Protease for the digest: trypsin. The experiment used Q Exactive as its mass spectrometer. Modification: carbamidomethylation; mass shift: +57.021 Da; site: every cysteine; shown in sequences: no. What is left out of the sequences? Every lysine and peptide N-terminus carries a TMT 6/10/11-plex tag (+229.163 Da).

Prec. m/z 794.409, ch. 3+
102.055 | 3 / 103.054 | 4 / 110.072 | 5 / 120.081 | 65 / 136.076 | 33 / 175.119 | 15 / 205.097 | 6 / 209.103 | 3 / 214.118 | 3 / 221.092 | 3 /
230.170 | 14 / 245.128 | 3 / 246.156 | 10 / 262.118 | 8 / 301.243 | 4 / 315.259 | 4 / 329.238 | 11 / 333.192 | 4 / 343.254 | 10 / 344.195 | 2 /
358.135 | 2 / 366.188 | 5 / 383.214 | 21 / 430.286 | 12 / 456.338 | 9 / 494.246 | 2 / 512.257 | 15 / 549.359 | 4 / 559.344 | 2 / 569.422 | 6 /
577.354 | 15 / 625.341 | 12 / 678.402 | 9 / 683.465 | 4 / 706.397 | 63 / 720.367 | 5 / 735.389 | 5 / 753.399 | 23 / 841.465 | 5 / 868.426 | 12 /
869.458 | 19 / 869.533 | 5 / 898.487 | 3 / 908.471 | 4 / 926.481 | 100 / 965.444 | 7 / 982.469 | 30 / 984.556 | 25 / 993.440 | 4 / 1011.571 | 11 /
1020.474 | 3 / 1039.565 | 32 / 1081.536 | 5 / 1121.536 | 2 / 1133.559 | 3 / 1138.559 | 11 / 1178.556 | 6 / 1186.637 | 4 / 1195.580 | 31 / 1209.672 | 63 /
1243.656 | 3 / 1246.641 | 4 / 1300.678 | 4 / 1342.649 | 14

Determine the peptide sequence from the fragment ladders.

Taking the precursor at m/z 794.409 with its charge of 3+, we get a neutral mass of 2380.205 Da.

From a start of water plus a proton (19.018), the y ions read from the C-terminal end:
y1 175.119: +156.101 = R
y2 246.156: +71.037 = A
y3 383.214: +137.058 = H
y4 512.257: +129.043 = E
y5 625.341: +113.084 = L/I
y6 753.399: +128.058 = Q
y7 868.426: +115.027 = D
y8 982.469: +114.043 = N
y9 1081.536: +99.067 = V
y10 1138.559: +57.023 = G
y11 1195.580: +57.021 = G
y12 1342.649: +147.069 = F
Whole peptide (MH+) minus the last y ion: 1038.56 = unidentified residues

Stepping through the b ions from the N-terminus, beginning from a proton (1.007):
b1 329.238: +328.231 = V with the terminal +229.16
b2 430.286: +101.048 = T
b3 577.354: +147.068 = F
b4 706.397: +129.043 = E
b5 869.458: +163.061 = Y
b6 926.481: +57.023 = G
b7 1039.565: +113.084 = L/I
b8 1186.637: +147.072 = F
b9 1243.656: +57.019 = G
b10 1300.678: +57.022 = G

Matched to VTFEYGLFGGVNDQLEHAR, 2380.201 Da calc. The steps do not tell L from I, so the letters chosen there are not shown by the ladders.

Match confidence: 0.99
Matched peaks:
Imm-E	102.055
Imm-H	110.072
Imm-F	120.081
Imm-Y	136.076
y1	175.119
int FG	205.097
int HA	209.103
int VN	214.118
int YG	221.092
whole tag	230.170
y2	246.156
int FGG	262.118
a1	301.243
b1	329.238
int NDQ	358.135
y3-NH3	366.188
y3	383.214
b2	430.286
y4-H2O	494.246
y4	512.257
a3	549.359
b3-H2O	559.344
b3	577.354
y5	625.341
a4	678.402
b4	706.397
y6-H2O	735.389
y6	753.399
a5	841.465
y7	868.426
b5	869.458
a6	898.487
b6-H2O	908.471
b6	926.481
y8-NH3	965.444
y8	982.469
a7	1011.571
b7	1039.565
y9	1081.536
y10-NH3	1121.536
y10	1138.559
y11-NH3	1178.556
b8	1186.637
y11	1195.580
b9	1243.656
b10	1300.678
y12	1342.649